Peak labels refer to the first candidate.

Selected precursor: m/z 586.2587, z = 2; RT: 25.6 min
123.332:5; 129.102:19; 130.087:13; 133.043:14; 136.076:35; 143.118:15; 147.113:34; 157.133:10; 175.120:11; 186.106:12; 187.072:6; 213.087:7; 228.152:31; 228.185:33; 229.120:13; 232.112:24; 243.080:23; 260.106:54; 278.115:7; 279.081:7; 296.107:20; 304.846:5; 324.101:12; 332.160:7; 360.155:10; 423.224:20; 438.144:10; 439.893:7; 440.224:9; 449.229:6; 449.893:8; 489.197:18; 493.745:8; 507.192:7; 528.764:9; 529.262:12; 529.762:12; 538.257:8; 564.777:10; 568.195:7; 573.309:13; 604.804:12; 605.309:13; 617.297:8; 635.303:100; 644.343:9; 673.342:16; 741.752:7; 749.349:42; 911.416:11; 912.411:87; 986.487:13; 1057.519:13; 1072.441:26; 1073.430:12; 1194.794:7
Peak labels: 147.113 = y1, 423.224 = y3, 635.303 = y5, 749.349 = y6, 912.411 = y7, 1072.441 = y8, 260.106 = b2, 129.102 = y1-H2O, 130.087 = y1-NH3, 617.297 = y5-H2O, 232.112 = a2, 213.087 = int PD, 278.115 = int YN, 296.107 = int C[Carbamidomethyl]Y-CO, 324.101 = int C[Carbamidomethyl]Y, 360.155 = int PDF, 438.144 = int C[Carbamidomethyl]YN, 489.197 = int PDFE, 133.043 = imm(C(cam)), 136.076 = imm(Y)
Proposed peptide: VC[Carbamidomethyl]YNPDFEK [very strong]
Chemical formula: C52H74N12O17S
Calculated mass: 1170.5016 Da
Precursor error: +1.1 ppm
Explained intensity: 58%
Bond coverage: 6 of 8
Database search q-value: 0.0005

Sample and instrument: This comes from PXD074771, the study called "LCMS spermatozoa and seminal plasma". The sample was taken from Equus caballus. Sample conditions: material: spermatozoa (semen pellet). The peptides come from proteins digested with trypsin. Instrument: Q Exactive HF (fragmentation by HCD).